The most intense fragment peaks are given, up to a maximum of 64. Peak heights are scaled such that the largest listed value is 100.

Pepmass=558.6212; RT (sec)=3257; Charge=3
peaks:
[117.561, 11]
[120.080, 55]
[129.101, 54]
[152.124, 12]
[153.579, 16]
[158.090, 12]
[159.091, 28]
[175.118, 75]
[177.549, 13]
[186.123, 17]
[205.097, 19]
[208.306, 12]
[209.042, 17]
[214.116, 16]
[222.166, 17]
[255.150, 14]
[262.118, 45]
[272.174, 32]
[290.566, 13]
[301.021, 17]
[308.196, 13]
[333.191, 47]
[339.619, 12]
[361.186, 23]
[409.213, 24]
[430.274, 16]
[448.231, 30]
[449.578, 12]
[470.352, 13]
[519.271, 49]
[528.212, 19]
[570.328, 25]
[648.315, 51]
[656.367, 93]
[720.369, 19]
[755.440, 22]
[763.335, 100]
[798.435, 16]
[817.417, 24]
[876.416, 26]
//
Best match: VNKLDVEIDEAC(+57.02)LR (prob. 0.99)
Molecular formula: C70H120N20O25S
Theoretical neutral mass: 1672.8454 Da
Bonds covered: 8 of 13
Protein's organism: Nitrospira moscoviensis
Precursor neutral mass: 1672.842 Da
Residues the ladder does not order: V1-N2, K3-D5, V6-E7, C12-L13
Fragment ions: 175.118 y1 | 448.231 y3 | 519.271 y4 | 648.315 y5 | 763.335 y6 | 876.416 y7 | 214.116 b2 | 570.328 b5 | 798.435 b7 | 158.090 y1-NH3 | 186.123 a2

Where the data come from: The sample comes from Nitrospira moscoviensis. The sample: run type: fraction series; strain: M-1; genome: NZ_CP011801.1; material: cells; medium: NOB mineral salts medium with nitrite; setting: membrane bioreactor, steady state; extract: soluble protein fraction, high pH reversed-phase fractionated; fraction: high pH fraction 8. The peptides result from digestion with trypsin. Instrument: Q Exactive.